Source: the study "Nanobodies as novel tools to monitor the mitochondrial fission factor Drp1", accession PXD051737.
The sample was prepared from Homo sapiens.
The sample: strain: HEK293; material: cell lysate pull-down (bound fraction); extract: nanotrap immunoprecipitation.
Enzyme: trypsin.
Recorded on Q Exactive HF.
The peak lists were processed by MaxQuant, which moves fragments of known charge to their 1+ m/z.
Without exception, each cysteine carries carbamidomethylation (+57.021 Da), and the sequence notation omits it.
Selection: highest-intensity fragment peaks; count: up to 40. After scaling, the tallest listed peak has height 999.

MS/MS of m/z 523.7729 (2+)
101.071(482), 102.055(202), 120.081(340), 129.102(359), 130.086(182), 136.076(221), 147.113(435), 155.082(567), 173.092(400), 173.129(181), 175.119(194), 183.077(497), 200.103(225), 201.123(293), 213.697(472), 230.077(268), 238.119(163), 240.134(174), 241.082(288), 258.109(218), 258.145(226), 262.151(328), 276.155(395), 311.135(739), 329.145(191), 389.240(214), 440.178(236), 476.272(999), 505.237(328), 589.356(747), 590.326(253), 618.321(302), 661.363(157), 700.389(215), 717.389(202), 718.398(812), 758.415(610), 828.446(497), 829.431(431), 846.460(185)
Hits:
1) EAQELSLEK, 99%
PTMs: none
Formula: C44H75N11O18
Precursor mass error: +2.0 ppm
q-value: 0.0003
Source protein: TraB domain-containing protein (TRABD, Q9H4I3)
Marked peaks:
Q immonium	101.071
a1	102.055
y1-H2O	129.102
y1-NH3	130.086
y1	147.113
a2	173.092
int(LS-CO)	173.129
b2-H2O	183.077
int(AQ)	200.103
int(LS)	201.123
int(QE)	258.109
y2-H2O	258.145
y2	276.155
b3-H2O	311.135
b3	329.145
y3	389.240
b4-H2O	440.178
y4	476.272
y5	589.356
y6-H2O	700.389
y6	718.398
y7-H2O	828.446
y7-NH3	829.431
y7	846.460